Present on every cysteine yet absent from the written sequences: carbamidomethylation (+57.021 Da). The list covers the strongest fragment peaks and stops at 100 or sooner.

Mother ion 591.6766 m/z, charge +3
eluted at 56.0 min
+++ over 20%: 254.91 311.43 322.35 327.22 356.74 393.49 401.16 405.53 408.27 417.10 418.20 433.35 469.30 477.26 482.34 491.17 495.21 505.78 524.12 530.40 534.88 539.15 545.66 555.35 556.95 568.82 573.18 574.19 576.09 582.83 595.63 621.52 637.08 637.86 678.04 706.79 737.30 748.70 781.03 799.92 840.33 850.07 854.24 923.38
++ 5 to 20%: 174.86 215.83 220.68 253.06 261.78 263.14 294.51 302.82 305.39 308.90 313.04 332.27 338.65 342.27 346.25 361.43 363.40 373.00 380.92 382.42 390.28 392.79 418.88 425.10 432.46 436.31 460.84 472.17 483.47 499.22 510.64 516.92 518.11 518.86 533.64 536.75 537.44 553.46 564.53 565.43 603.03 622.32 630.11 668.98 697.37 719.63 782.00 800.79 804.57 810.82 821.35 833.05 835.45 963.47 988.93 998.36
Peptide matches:
- SKTPVAIIILDGFGWR | 99%
Mods: none | Elemental formula: C84H133N21O21 | Monoisotopic mass: 1771.9985 Da | Error: +5.3 ppm | Share of listed intensity explained: 18% | Bond coverage: 8 of 15 | From protein: 2,3-bisphosphoglycerate-independent phosphoglycerate mutase (gpmI, A0A2T5IN72) | Protein positions: 2-17 | Species: Trichococcus patagoniensis | Neutral mass: 1772.008 Da
Annotated peaks: [(401.16, "y3-NH3"), (418.20, "y3"), (482.34, "y8(2+)"), (495.21, "b5-H2O"), (518.86, "b10(2+)"), (539.15, "y9(2+)"), (565.43, "y4"), (595.63, "y10(2+)"), (697.37, "b7"), (706.79, "b14(2+)"), (737.30, "y6"), (799.92, "b15(2+)"), (963.47, "y8")]

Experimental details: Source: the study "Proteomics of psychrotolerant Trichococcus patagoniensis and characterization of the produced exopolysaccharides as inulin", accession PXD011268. Origin (species): Trichococcus patagoniensis. Experimental condition: strain: DSM 18806T; material: cells; treatment: growth at 30 °C; extract: French press lysate, in-gel tryptic digest; fraction: gel slice b. Protein digestion was performed with trypsin. Run on LTQ Orbitrap, fragmented with CID. Fragment m/z values are accurate only to about 0.5.